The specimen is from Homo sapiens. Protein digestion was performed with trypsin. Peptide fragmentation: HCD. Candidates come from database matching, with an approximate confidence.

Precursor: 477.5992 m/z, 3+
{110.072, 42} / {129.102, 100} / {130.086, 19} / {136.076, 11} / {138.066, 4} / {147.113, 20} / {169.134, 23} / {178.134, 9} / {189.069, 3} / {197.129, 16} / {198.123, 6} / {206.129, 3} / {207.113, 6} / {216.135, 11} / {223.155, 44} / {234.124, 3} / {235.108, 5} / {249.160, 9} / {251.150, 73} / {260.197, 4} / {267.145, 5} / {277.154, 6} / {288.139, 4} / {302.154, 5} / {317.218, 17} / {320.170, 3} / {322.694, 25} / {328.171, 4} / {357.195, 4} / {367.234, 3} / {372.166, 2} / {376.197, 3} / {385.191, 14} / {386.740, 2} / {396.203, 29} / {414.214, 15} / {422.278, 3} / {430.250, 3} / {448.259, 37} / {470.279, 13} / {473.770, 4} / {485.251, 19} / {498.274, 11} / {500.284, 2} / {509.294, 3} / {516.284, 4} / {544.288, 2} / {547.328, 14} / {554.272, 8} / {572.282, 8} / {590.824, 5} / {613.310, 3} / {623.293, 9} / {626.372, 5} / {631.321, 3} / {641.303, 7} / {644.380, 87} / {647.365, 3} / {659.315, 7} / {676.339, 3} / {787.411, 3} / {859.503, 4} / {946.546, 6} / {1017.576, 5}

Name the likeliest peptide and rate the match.
HLYASSKPVMGLK (0.99)

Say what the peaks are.
- immonium H, 110.07
- y1-H2O, 129.10
- y1-NH3, 130.09
- immonium Y, 136.08
- y1, 147.11
- int. PV-CO, 169.13
- int. MG, 189.07
- int. PV, 197.13
- int. SK-H2O, 198.12
- int. YA-CO, 207.11
- int. SK, 216.14
- a2, 223.16
- b4-H2O²⁺, 234.12
- int. YA, 235.11
- int. LY-CO, 249.16
- b2, 251.15
- y2, 260.20
- int. LY, 277.15
- int. VMG, 288.14
- int. MGL, 302.15
- y3, 317.22
- y6²⁺, 322.69
- int. PVM, 328.17
- int. PVMG, 385.19
- y7²⁺, 386.74
- b3-H2O, 396.20
- b3, 414.21
- y4-H2O, 430.25
- y4, 448.26
- y9²⁺, 473.77
- b4, 485.25
- int. PVMGL, 498.27
- y10-H2O²⁺, 500.28
- y10²⁺, 509.29
- a5, 544.29
- y5, 547.33
- b5-H2O, 554.27
- b5, 572.28
- y11²⁺, 590.82
- a6, 631.32
- b6-H2O, 641.30
- y6, 644.38
- y12²⁺, 647.37
- b6, 659.32
- b7, 787.41
- y8, 859.50
- y9, 946.55
- y10, 1017.58

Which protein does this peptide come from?
Protein FAM83A (FAM83A, Q86UY5), residues 288 to 300.

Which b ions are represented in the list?
b2, b3, b4, b5, b6 and b7.

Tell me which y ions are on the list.
y1, y2, y3, y4, y5, y6, y7, y8, y9, y10, y11 and y12.